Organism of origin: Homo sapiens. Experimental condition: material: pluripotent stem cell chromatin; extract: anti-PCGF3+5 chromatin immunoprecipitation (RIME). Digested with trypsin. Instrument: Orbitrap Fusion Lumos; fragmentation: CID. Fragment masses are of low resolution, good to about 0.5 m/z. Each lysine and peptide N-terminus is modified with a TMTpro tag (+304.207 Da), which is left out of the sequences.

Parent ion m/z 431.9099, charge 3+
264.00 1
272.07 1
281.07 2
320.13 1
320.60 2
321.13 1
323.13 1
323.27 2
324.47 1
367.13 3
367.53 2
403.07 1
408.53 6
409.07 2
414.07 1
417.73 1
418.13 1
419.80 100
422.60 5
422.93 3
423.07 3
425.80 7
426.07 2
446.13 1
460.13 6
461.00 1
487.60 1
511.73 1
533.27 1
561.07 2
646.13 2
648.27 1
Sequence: VELSTGMPR (fairly high, 90%)
Modified residues: only the fixed ones; Calculated monoisotopic mass: 1292.7083 Da; Share of listed intensity explained: 8%; Bonds covered: 2 of 8; From protein: Serine/arginine-rich splicing factor 7 (SRSF7, Q16629); Species: Homo sapiens; Order not fixed by the main ion series: V1-S4, G6-R9
Peak labels: y4 at 460.13, y5 at 561.07, y5++ at 281.07, b4++ at 367.13, y4 isotope at 461.00